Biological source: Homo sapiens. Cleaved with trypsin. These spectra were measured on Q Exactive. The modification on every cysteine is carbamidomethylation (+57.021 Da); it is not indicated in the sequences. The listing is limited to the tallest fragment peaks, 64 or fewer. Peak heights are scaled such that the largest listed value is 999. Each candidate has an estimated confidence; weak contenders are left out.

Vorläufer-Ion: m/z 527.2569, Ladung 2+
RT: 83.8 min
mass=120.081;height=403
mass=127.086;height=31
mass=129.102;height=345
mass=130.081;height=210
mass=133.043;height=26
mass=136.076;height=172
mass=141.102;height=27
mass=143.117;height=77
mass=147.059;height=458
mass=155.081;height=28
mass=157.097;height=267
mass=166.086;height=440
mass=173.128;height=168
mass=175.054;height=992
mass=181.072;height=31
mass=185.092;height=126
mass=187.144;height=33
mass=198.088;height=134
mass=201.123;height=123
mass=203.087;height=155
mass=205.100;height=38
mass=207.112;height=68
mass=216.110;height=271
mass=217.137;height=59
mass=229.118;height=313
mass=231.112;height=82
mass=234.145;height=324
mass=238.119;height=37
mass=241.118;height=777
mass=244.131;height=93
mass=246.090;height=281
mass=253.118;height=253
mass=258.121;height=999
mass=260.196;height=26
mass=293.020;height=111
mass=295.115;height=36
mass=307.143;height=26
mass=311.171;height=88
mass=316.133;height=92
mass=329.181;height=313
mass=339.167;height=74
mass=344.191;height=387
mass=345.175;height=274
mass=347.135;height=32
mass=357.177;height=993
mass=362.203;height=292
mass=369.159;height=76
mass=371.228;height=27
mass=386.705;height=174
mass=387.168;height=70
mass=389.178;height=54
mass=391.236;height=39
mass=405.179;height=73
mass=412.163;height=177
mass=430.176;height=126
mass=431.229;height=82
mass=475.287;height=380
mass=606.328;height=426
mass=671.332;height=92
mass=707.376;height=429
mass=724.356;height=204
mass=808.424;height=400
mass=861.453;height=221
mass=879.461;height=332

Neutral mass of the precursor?
Neutral mass = 2 × (m/z − 1.00728) = 1052.499 Da.

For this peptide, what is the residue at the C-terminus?
Lysine [K].

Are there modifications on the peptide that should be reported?
Yes. Modification entry: carbamylation on the N-terminus.

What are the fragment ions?
y1-H2O at 129.102 | a1 at 147.059 | b1 at 175.054 | y2 at 234.145 | b2 at 246.090 | int. IQS-H2O at 311.171 | int. IQS at 329.181 | y3-H2O at 344.191 | y3-NH3 at 345.175 | b3 at 347.135 | y3 at 362.203 | int. ATTM at 405.179 | b4-H2O at 430.176 | y8-H2O^2 at 431.229 | y4 at 475.287 | y5 at 606.328 | y6 at 707.376 | y7 at 808.424 | y8-H2O at 861.453 | y8 at 879.461

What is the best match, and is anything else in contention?
[Carbamyl]-MATTMIQSK
Assignment confidence: 0.90

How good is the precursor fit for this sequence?
Using the theoretical m/z of 527.2570, one obtains an error of -0.2 ppm.

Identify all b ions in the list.
b1, b2 and b3.

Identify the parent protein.
Inter-alpha-trypsin inhibitor heavy chain H2 (ITIH2, P19823), residues 85 to 93.

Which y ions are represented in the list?
y2, y3, y4, y5, y6, y7 and y8.